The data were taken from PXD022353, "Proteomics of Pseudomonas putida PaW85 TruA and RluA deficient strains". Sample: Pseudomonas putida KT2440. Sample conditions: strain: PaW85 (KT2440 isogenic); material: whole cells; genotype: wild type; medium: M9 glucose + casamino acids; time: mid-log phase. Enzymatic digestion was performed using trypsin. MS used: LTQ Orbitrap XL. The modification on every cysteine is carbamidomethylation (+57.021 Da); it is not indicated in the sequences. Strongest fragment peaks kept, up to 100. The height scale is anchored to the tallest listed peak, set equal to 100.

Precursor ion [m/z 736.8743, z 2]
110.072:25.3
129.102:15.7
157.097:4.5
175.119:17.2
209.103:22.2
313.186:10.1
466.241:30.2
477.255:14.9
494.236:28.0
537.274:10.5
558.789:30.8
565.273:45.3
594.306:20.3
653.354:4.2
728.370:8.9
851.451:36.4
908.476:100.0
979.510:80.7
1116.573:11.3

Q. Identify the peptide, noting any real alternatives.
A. GVEAHAGPTPMHLR
Confidence in the match: 99%

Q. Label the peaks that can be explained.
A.
110.072: H immonium
129.102: a2
157.097: b2
175.119: y1
209.103: internal AH
466.241: a5
494.236: b5
537.274: a6
558.789: y10²⁺
565.273: b6
594.306: y11²⁺
653.354: y5
851.451: y7
908.476: y8
979.510: y9
1116.573: y10

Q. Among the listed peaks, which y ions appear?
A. y1, y5, y7, y8, y9, y10 and y11.

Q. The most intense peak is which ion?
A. The peak at m/z 908.476 is the ion y8, which here means the last 8 residues (GPTPMHLR), charge 1+.

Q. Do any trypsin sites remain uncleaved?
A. Missed sites: 0.